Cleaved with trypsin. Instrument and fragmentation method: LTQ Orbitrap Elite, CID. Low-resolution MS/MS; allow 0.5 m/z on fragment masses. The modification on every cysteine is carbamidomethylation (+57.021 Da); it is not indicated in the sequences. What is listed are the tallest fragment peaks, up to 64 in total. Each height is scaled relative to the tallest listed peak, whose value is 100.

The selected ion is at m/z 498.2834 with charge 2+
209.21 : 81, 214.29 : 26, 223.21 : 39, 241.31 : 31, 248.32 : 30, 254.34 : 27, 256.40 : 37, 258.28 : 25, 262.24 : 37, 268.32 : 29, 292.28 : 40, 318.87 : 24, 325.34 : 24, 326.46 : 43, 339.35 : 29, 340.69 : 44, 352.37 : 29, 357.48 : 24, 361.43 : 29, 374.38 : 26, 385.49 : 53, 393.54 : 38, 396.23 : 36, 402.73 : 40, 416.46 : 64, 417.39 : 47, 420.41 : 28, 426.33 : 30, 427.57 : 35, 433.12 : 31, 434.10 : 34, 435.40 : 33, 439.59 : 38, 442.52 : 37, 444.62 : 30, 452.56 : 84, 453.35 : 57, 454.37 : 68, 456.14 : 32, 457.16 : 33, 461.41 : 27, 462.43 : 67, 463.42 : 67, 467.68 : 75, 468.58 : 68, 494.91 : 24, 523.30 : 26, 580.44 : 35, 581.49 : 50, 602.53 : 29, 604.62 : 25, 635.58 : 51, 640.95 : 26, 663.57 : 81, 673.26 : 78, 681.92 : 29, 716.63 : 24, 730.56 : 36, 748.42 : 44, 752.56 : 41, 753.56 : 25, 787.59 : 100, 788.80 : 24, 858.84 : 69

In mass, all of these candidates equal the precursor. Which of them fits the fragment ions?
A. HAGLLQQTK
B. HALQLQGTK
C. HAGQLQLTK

Answer: C
Looking at matched b and y ions, we get 7 for A, 7 for B and 11 for C.

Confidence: near certain
Peak annotations: b2 209.21, y2 248.32, b5^2+ 254.34, y3 361.43, y5 602.53, y6 730.56, b7 748.42, y7 787.59, y8 858.84